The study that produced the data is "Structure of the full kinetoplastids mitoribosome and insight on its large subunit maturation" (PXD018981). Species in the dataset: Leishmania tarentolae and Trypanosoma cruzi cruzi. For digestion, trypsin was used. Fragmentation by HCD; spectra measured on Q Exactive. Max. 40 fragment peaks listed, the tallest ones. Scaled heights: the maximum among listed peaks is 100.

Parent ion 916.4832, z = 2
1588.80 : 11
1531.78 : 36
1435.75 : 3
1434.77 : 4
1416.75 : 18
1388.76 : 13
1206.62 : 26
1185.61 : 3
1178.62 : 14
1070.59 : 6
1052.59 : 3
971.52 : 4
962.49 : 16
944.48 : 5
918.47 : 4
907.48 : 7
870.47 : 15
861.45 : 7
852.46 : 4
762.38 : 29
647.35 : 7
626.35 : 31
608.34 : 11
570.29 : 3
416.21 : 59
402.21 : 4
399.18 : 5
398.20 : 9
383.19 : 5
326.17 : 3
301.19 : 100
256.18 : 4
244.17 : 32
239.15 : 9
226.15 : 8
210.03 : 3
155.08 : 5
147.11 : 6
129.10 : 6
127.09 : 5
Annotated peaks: 127.09 [int GP-28]; 129.10 [y1-18]; 147.11 [y1]; 155.08 [int GP]; 226.15 [y2-18]; 239.15 [b2-17]; 244.17 [y2]; 256.18 [b2]; 301.19 [y3]; 326.17 [int PLN[Deamidated]]; 383.19 [int PLN[Deamidated]G]; 398.20 [y4-18]; 399.18 [y4-17]; 402.21 [b3-17]; 416.21 [y4]; 570.29 [int PFPLN[Deamidated]]; 626.35 [y6]; 647.35 [b5]; 762.38 [b6]; 861.45 [b7]; 870.47 [y8]; 907.48 [precursor-18^2]; 944.48 [b8-18]; 962.49 [b8]; 971.52 [y9]; 1070.59 [y10]; 1178.62 [a10]; 1185.61 [y11]; 1206.62 [b10]; 1388.76 [a12]; 1416.75 [b12]; 1531.78 [b13]; 1588.80 [b14]
Proposed peptides:
#1 VRYVEDVTPFPLN[Deamidated]GPK (confident, 99%)
Modified residues: deamidation on N13 | Chemical formula: C85H130N20O25 | Calculated mass: 1830.9516 Da | Bonds covered: 10 of 15 | Species: Leishmania tarentolae | Residues the ladder does not order: V1-R2, Y3-E5, P9-F10, P11-L12